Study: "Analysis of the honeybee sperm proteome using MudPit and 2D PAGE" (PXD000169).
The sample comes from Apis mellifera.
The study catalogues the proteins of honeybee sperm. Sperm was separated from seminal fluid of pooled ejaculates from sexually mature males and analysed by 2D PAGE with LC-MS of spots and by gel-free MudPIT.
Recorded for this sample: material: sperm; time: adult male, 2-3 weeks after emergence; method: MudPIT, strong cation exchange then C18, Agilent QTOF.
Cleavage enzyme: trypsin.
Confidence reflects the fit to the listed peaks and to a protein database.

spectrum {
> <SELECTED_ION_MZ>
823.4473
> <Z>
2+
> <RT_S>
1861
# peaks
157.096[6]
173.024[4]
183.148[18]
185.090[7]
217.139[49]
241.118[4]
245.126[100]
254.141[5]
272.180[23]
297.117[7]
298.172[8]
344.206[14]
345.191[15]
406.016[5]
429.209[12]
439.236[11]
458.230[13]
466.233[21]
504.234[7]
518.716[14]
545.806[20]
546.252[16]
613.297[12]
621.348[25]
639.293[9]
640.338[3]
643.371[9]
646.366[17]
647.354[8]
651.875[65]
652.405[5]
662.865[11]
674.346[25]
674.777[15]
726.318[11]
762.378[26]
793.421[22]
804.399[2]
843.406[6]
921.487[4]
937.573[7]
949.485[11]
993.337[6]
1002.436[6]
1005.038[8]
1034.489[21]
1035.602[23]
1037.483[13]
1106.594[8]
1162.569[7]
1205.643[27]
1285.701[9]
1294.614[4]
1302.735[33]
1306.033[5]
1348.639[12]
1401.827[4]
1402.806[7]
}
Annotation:
* 646.366 = y6
* 793.421 = y7
* 921.487 = y8
* 1035.602 = y9
* 1106.594 = y10
* 1205.643 = y11
* 1302.735 = y12
* 651.875 = y12²⁺
* 1401.827 = y13
* 245.126 = b2
* 344.206 = b3
* 1285.701 = y12-NH3
* 643.371 = y12-NH3²⁺
* 217.139 = a2
Proposed sequence: PFVPVANKFEALASR [fairly high]
Chemical formula: C77H120N20O20 | Theoretical neutral mass: 1644.8988 Da | Error: -11.4 ppm | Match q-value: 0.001 | Neutral mass: 1644.880 Da | Order not fixed by the main ion series: P1-F2, E10-R15